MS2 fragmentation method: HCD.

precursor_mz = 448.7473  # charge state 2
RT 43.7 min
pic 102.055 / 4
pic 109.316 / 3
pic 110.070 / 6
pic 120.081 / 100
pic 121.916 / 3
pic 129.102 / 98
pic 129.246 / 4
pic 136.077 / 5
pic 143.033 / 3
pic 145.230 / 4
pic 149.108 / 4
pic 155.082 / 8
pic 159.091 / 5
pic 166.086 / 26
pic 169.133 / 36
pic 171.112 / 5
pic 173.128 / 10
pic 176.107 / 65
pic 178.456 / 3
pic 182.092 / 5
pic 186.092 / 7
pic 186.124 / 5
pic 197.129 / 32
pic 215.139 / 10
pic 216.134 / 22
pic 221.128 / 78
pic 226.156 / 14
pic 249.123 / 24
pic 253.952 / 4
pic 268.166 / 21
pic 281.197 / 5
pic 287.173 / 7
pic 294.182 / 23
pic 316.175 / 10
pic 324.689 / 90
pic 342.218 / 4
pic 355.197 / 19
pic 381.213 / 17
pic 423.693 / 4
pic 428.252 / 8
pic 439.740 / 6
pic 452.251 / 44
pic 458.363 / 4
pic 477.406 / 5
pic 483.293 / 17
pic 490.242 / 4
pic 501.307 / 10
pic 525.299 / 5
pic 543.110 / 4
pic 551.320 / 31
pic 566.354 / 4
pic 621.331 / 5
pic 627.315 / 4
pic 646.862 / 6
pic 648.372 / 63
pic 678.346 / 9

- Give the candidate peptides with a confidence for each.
  FTPVASKF
Est. probability: 0.99

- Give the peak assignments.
  120.08 [immonium F], 324.69 [y6^2], 221.13 [a2], 648.37 [y6], 452.25 [y4], 169.13 [int(PV-CO)], 197.13 [int(PV)], 551.32 [y5], 166.09 [y1], 249.12 [b2], 294.18 [y2], 216.13 [int(SK)], 268.17 [int(PVA)], 355.20 [int(PVAS)], 381.21 [y3], 483.29 [int(PVASK)], 316.18 [y6-NH3^2], 287.17 [int(ASK)], 439.74 [precursor-H2O^2], 171.11 [int(VA)]

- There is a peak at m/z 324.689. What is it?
  The peak at m/z 324.689 is y6^2: the last 6 residues (PVASKF), charge 2+.

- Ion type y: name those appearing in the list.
  y1, y2, y3, y4, y5 and y6.

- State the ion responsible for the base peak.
  The annotation at m/z 120.081 is immonium F, which stands for the immonium ion of phenylalanine.

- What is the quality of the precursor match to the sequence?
  Using the theoretical m/z of 448.7475, one obtains an error of -0.3 ppm.